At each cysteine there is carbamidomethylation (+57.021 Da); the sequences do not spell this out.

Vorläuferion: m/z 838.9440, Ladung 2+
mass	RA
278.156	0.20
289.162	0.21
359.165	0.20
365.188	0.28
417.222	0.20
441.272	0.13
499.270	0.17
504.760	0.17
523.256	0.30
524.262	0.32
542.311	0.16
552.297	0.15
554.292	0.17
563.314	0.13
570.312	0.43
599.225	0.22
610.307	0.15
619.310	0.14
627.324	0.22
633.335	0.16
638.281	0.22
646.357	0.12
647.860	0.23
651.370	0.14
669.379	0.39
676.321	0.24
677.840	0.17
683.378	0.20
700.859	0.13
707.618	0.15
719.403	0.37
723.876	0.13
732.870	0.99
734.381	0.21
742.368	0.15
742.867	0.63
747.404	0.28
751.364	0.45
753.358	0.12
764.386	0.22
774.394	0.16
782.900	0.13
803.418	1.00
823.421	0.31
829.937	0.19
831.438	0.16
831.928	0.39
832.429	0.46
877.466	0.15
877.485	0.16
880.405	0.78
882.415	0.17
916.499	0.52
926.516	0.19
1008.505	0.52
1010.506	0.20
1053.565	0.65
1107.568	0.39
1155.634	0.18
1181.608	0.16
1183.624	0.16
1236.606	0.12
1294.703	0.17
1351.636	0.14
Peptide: no confident match
Observed mass: 1675.873 Da

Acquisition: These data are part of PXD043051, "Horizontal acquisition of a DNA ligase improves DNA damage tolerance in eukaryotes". The biological source of the sample is Adineta vaga. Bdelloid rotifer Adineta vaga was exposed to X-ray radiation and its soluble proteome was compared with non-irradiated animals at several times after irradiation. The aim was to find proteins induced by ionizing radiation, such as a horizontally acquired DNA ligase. Conditions of this sample: material: whole animal soluble protein extract. Enzymatic digestion was performed using trypsin. The data come from timsTOF Pro.